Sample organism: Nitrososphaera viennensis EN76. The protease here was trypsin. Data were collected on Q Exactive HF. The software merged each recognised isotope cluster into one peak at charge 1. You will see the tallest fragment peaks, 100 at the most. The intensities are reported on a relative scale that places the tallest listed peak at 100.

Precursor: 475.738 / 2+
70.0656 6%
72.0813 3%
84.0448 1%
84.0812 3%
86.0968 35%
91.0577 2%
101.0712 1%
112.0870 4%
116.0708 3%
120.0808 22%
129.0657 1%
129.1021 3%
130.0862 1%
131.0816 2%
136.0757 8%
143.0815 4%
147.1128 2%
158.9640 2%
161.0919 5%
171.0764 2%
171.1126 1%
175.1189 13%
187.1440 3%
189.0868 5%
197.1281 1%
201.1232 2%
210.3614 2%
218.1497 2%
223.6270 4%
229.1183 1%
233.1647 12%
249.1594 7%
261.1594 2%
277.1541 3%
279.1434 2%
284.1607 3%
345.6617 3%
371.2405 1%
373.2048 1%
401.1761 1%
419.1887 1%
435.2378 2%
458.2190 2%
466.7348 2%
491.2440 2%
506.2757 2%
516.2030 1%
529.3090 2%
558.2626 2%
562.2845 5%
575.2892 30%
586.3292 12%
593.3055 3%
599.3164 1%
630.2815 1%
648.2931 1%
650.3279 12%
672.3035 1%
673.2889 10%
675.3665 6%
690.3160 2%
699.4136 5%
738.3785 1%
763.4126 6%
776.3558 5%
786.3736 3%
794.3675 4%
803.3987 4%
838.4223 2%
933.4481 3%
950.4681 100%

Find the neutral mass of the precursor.
Evaluating 2 × (m/z − 1.00728) gives 949.461 Da.

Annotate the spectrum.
[(175.1189, "y1 +R"), (575.2892, "y4 +ERD"), (690.3160, "y5 +D"), (345.6617, "y5^2"), (803.3987, "y6 +L"), (261.1594, "b2 +FL"), (776.3558, "b6"), (558.2626, "y4-17"), (279.1434, "y4-18^2"), (672.3035, "y5-18"), (673.2889, "y5-17"), (786.3736, "y6-17"), (233.1647, "a2"), (466.7348, "precursor-18^2"), (950.4681, "precursor"), (401.1761, "int(DER)"), (516.2030, "int(DERD)"), (84.0448, "Imm-E-18"), (86.0968, "Imm-L/I"), (112.0870, "Imm-R-17"), (120.0808, "Imm-F")]

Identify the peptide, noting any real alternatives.
FLDERDR (strong, 90%)

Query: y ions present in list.
y1, y4, y5 and y6.